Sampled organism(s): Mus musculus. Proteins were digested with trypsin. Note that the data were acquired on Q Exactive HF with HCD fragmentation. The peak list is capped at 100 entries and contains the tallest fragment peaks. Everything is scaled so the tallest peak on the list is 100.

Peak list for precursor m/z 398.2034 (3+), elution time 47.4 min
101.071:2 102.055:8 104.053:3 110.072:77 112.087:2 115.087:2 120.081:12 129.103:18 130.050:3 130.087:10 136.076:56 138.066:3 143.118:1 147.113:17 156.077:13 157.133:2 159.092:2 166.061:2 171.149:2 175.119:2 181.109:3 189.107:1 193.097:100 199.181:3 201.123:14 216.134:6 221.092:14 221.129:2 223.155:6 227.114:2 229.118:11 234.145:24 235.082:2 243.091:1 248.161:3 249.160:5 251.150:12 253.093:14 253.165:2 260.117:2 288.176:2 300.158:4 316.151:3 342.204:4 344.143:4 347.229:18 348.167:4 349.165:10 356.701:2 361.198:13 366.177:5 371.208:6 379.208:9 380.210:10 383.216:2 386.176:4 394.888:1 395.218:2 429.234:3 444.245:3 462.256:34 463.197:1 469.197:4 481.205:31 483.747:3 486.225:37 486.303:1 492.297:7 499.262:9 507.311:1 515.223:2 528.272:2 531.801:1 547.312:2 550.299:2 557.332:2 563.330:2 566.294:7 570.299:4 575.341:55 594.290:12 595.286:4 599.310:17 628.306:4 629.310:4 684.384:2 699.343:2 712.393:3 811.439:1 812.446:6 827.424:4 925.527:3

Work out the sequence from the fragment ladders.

The 3+ precursor ion, m/z 398.2034, has neutral mass 1191.588 Da.

y ions, from the C-terminus, starting at water plus a proton (19.018):
y1 156.077: +137.059 = H
y2 227.114: +71.037 = A
y3 383.216: +156.102 = R
y4 486.225: +103.009 = C
y5 599.310: +113.085 = L/I
y6 712.393: +113.083 = L/I
y7 827.424: +115.031 = D
Mass difference, last y ion to MH+: 365.17 = an unread stretch

b ions in order from the N-terminus, measured from a proton (1.007):
b2 253.093: +252.086 = possibly D + H
b3 366.177: +113.084 = L/I
b4 481.205: +115.028 = D
b5 594.290: +113.085 = L/I

Combined: [gap 252.086]LDLLCRAH. These steps give only the mass of each gap. I and L are not distinguished.

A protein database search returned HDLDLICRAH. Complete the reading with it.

- HD: calculated 252.086, observed 252.086
The whole peptide comes to 1191.582 Da, against 1191.588 measured.

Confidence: firm
Peak identities: 156.077 y1 | 227.114 y2 | 383.216 y3 | 486.225 y4 | 599.310 y5 | 300.158 y5++ | 712.393 y6 | 356.701 y6++ | 827.424 y7 | 528.272 y9++ | 253.093 b2 | 366.177 b3 | 481.205 b4 | 594.290 b5 | 483.747 b8++ | 138.066 y1-H2O | 469.197 y4-NH3 | 235.082 b2-H2O | 348.167 b3-H2O | 463.197 b4-H2O | 566.294 a5 | 342.204 LDL internal | 344.143 DLD internal | 110.072 immonium H | 112.087 immonium R-NH3